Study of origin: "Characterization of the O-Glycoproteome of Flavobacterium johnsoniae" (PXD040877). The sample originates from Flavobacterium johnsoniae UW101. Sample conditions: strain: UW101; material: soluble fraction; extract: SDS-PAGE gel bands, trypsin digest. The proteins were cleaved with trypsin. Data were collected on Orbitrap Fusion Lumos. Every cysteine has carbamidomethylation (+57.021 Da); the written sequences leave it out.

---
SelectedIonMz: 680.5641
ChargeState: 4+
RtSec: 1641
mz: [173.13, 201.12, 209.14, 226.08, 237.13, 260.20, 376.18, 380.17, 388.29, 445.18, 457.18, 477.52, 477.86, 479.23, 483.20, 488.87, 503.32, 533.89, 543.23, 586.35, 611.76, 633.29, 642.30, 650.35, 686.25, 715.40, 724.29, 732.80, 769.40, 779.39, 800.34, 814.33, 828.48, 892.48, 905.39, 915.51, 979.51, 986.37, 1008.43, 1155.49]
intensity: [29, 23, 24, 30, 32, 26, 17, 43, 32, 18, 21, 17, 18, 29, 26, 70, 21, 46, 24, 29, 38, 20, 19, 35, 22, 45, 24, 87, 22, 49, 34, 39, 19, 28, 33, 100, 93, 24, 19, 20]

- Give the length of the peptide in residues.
  23 residues.

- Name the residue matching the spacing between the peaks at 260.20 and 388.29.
  The match is lysine (K): gap 128.09, residue mass 128.09.

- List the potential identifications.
  NQHVYHGGN[+0.9840]FHGDYISLEM[+15.9949]DKLK
Confidence in the match: 95%

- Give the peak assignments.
  260.20 y2 +LK, 388.29 y3 +K, 503.32 y4 +D, 650.35 y5 +M[+15.9949], 779.39 y6 +E, 892.48 y7 +L, 979.51 y8 +S, 380.17 b3 +NQH, 479.23 b4 +V, 642.30 b5 +Y, 1008.43 b9, 1155.49 b10 +F, 732.80 b13(2+) +HGD, 488.87 b13(3+), 814.33 b14(2+) +Y, 543.23 b14(3+), 586.35 y5-64, 715.40 y6-64, 828.48 y7-64, 915.51 y8-64, 226.08 b2-17, 724.29 b13-17(2+), 905.39 b16-18(2+), 173.13 internal-IS-28, 201.12 internal-IS, 209.14 internal-HV-28, 237.13 internal-HV, 457.18 internal-GN[+0.9840]FH